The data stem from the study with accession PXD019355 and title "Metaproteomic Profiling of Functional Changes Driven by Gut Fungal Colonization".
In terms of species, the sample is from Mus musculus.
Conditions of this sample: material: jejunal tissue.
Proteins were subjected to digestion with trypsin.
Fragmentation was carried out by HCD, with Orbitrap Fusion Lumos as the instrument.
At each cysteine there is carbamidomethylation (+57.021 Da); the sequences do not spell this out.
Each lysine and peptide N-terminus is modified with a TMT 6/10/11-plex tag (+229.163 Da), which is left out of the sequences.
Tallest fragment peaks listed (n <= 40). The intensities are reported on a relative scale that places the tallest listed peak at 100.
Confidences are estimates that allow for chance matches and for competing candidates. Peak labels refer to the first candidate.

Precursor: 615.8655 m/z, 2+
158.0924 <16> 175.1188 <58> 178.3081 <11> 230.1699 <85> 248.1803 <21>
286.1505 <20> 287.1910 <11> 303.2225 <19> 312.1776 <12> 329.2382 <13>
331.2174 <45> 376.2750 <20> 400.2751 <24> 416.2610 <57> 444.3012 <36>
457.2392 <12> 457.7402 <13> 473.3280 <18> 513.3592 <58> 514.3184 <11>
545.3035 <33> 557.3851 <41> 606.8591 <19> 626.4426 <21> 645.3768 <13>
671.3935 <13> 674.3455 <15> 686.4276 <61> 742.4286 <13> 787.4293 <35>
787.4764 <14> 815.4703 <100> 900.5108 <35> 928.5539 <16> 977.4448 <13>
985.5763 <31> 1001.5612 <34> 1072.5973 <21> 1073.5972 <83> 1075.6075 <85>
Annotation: b5 815.4703, intact tag 230.1699, b4 686.4276, y1 175.1188, y4 416.2610, b1 331.2174, b3 557.3851, b2 444.3012, y8 900.5108, y7 787.4293, y5 545.3035, b7 985.5763, y3-NH3 286.1505, p-H2O 2+ 606.8591, a1 303.2225, y1-NH3 158.0924, b6 928.5539, y6 674.3455, a5 787.4764
Rank 1: TILEELGAR [confident]
Mass error: -1.5 ppm
Explained intensity: 59%
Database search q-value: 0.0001
From protein: UDP-glucuronosyltransferase 2A3 (Ugt2a3, Q8BWQ1)
Organism: Mus musculus
Order not shown by the fragments: none